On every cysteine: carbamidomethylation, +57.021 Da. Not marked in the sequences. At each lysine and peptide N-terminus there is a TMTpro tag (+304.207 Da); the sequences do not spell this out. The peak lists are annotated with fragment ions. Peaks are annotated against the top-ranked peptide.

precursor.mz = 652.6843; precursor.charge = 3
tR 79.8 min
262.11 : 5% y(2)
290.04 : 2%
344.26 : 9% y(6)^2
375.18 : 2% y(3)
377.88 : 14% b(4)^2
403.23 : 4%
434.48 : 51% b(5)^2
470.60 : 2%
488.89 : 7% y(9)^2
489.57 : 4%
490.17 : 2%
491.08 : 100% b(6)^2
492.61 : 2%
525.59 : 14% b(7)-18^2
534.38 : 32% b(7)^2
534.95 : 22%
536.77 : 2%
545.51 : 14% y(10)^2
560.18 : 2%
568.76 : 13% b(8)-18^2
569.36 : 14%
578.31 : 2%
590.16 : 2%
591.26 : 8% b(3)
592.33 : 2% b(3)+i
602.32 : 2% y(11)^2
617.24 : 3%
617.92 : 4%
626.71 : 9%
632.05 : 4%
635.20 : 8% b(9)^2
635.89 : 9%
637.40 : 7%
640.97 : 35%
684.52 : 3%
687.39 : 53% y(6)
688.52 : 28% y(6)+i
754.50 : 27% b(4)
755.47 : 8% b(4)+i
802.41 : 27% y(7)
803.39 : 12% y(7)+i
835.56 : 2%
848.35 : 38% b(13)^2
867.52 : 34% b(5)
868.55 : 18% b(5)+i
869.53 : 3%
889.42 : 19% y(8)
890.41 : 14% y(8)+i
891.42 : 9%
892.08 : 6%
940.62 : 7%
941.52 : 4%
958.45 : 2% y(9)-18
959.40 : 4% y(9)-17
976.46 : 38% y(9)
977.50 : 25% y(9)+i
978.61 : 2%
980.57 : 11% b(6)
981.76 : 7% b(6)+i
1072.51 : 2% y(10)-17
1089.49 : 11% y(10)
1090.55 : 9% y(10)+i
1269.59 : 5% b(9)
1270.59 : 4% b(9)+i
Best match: TANYLISSDPTNLSR
Estimated confidence: 0.99
Could also be: none found
Formula: C78[13C]7H139N21[15N]2O29
Mass error: +1.3 ppm
Backbone bonds with an ion: 9 of 14
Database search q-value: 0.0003
From protein: Tubby-related protein 1 (Tulp1, Q9Z273)
Residues: 348-362
Taxon: Mus musculus
Observed mass: 1955.031 Da
Residues the ladder does not order: T1-N3, P10-N12, S14-R15

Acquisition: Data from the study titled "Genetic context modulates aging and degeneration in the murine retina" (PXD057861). The sample originates from Mus musculus. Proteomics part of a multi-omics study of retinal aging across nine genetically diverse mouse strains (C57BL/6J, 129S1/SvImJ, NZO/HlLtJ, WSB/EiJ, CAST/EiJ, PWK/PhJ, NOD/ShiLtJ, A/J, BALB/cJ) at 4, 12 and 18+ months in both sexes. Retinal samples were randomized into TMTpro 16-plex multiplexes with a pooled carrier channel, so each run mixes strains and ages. Conditions of this sample: material: retina; mixed conditions: nine mouse strains at 4, 12 and 18 months, both sexes, plus pooled carrier channel. The enzyme used for digestion was trypsin. For these measurements the instrument was Orbitrap Eclipse and fragmentation was done by CID. Fragment tolerance: 0.5 m/z.